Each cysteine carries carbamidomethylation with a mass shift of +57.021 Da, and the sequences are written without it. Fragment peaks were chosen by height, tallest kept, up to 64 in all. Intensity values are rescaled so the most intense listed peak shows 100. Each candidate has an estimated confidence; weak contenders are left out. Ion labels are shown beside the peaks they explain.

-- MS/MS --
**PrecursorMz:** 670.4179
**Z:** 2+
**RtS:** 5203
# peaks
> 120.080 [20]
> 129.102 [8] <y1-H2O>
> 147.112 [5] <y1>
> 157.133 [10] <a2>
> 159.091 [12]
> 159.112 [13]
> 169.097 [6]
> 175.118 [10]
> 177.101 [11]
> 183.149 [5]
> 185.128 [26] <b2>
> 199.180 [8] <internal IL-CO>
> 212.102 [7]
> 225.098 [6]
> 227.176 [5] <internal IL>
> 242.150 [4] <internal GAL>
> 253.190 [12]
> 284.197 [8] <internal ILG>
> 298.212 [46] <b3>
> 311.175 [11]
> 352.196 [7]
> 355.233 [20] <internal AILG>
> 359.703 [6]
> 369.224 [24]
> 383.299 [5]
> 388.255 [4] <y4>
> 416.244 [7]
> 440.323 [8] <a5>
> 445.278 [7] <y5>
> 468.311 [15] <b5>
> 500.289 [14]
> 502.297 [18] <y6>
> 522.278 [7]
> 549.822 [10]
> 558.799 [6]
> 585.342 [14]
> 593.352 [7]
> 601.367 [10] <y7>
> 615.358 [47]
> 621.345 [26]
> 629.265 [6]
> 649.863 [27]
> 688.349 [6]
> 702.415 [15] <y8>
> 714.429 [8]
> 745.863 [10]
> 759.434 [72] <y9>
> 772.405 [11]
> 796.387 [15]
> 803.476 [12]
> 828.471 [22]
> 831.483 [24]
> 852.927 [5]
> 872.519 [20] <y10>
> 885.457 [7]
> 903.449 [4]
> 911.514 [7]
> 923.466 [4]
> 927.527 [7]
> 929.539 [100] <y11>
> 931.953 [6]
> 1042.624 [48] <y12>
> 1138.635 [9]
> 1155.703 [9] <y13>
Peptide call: LAILGLGTVGGGALK
ID confidence: 99%
Alternatives: none
Modifications: none
Calculated mass: 1338.8235 Da
Intensity explained: 49%
Precursor neutral mass: 1338.821 Da
Order not shown by the fragments: L1-A2, G12-L14

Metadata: Enzymatic digestion was performed using trypsin. Which instrument and fragmentation? LTQ Orbitrap and HCD.